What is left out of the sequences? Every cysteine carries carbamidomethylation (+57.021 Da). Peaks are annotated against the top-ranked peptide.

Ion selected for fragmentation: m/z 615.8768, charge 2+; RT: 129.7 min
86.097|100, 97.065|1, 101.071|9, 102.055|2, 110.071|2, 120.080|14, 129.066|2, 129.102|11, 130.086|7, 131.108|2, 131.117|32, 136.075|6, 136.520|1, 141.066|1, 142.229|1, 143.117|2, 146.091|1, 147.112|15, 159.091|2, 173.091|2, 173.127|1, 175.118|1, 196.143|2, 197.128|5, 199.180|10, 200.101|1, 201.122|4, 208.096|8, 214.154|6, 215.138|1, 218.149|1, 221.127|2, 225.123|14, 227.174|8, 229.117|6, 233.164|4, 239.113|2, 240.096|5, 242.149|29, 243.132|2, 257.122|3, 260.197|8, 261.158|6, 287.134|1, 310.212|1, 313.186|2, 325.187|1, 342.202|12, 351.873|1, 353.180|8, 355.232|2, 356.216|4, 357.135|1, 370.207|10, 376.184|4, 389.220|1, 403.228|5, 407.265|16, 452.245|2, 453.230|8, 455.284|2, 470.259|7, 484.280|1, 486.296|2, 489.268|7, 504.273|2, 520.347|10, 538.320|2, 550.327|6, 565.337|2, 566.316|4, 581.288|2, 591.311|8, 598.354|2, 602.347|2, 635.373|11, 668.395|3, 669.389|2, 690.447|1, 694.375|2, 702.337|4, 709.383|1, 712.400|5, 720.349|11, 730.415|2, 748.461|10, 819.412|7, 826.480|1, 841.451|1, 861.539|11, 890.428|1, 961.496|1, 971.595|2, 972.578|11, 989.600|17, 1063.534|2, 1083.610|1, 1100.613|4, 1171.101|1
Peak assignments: y1 +K = 147.112, y2 +I = 260.197, y3 +F = 407.265, y4 +I = 520.347, y5 +D = 635.373, y6 +L = 748.461, y7 +L = 861.539, y8 +Q = 989.600, b2 +LQ = 242.149, b3 +Q = 370.207, y1-H2O = 129.102, y1-NH3 = 130.086, y8-H2O = 971.595, y8-NH3 = 972.578, y8-H2O^2 = 486.296, y9-H2O^2 = 550.327, b2-NH3 = 225.123, b3-NH3 = 353.180, b6-NH3 = 694.375, a2 = 214.154, internal LD-CO = 201.122, internal LD = 229.117, internal IF-CO = 233.164, internal QQ = 257.122, internal IF = 261.158, internal LLD = 342.202, internal QLL = 355.232, internal DIF = 376.184, internal LLDI = 455.284, internal QLLD = 470.259, internal LDIF = 489.268, imm L/I = 86.097, imm Q = 101.071, imm F = 120.080
Candidate peptides:
1. LQQLLDIFIK [99%]
Modified residues: none
Formula: C59H99N13O15
Precursor error: +0.6 ppm
Matched intensity: 65%
From protein: Eukaryotic translation initiation factor 5 (MEDL_11671, A0A8S3QMP5)
Residues: 89-98
Protein's organism: Mytilus edulis
Order taken from the database: L1-Q2
Probably co-isolated: LLELQAITAAVESTGQAK, 3+, precursor 615.01. Ions: y2 = 218.149, b2 = 227.174, b3 = 356.216, y4 = 403.228, y5 = 504.273, y6 = 591.311, b6 = 668.395, y7 = 720.349, y8 = 819.412, y10 = 961.496

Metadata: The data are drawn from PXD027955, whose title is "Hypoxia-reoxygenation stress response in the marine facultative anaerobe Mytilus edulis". The sample is from Mytilus edulis. Conditions of this sample: material: digestive gland mitochondria; extract: phosphoprotein enrichment; treatment: hypoxia-reoxygenation (10 min anoxia, 15 min reoxygenation). Protein cleavage by trypsin. MS/MS acquired on Q Exactive.